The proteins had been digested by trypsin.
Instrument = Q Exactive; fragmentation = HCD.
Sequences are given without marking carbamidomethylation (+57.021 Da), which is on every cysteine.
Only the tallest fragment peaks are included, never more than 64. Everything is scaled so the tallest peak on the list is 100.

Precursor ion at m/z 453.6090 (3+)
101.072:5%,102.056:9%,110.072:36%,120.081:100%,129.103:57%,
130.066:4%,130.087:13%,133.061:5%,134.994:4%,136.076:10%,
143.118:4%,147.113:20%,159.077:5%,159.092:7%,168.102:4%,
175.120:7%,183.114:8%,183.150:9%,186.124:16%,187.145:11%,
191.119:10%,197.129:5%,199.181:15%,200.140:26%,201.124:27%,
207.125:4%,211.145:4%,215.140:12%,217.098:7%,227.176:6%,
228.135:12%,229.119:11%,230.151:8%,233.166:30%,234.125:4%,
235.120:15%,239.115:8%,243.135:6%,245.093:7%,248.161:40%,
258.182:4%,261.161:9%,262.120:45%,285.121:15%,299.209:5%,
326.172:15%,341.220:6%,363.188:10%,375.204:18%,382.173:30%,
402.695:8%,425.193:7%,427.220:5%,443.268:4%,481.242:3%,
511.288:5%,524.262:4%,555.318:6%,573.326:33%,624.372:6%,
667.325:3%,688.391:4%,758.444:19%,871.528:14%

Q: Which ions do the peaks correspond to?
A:
  120.081 F immonium
  129.103 y1-H2O
  130.087 y1-NH3
  147.113 y1
  230.151 y2-H2O
  233.166 a2
  248.161 y2
  261.161 b2
  299.209 internal LGK
  326.172 internal PID
  341.220 internal NLL
  363.188 y3
  375.204 b3
  427.220 internal PIDT
  555.318 y5-H2O
  573.326 y5
  758.444 y7
  871.528 y8

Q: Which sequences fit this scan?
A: IFNLLGKPIDTK [99%]

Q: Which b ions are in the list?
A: b2 and b3.

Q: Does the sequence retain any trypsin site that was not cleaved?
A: Zero.

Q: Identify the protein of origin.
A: ATP synthase subunit beta (atpD, Q1Q3H0, Kuenenia stuttgartiensis), residues 96 to 107.

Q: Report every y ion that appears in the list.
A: y1, y2, y3, y5, y7 and y8.